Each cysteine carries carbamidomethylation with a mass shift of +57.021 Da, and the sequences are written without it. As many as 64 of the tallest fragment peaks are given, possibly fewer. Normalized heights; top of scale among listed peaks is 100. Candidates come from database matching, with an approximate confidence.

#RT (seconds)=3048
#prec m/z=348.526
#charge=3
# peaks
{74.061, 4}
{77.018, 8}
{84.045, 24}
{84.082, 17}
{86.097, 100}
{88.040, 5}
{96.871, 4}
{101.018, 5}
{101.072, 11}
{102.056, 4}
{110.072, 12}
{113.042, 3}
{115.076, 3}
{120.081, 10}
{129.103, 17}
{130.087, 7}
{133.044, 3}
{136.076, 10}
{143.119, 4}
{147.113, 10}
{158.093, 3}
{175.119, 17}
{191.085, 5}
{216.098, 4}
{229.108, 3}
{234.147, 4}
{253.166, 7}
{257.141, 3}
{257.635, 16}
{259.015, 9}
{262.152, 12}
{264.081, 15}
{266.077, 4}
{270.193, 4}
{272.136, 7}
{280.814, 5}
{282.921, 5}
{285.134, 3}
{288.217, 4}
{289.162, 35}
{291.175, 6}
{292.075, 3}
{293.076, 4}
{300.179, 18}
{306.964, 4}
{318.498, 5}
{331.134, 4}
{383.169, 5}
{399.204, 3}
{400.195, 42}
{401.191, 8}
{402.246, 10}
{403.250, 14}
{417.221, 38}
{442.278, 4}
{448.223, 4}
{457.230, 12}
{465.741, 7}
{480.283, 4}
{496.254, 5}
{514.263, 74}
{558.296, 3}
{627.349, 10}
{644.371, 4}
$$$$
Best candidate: IREDLQNR
Assignment confidence: near certain
Next best: none found
Elemental formula: C42H74N16O15 | Calculated mass: 1042.5520 Da | Cleavages seen: 6 of 7 | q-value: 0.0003 | Precursor neutral mass: 1042.556 Da | Stretches of unproven order: E3-D4
What each peak is: E-H2O immonium 84.05; L/I immonium 86.10; D immonium 88.04; Q immonium 101.07; E immonium 102.06; y_1-NH3+ 158.09; y_1+ 175.12; b_2-NH3+ 253.17; y_4-NH3++ 257.14; b_4++ 257.64; b_2+ 270.19; y_2-NH3+ 272.14; y_2+ 289.16; y_3-NH3+ 400.20; y_3+ 417.22; y_7-NH3++ 457.23; y_7++ 465.74; b_4-H2O+ 496.25; b_4+ 514.26; b_5+ 627.35

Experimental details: In terms of species, the sample is from Saccharomyces cerevisiae. The sample: treatment: anti-FLAG pull-down (bait Xrn1-FLAG); extract: SDS-PAGE in-gel tryptic digest. The digest was prepared with trypsin. The peptide ions were fragmented by HCD; the mass spectrometer was Q Exactive.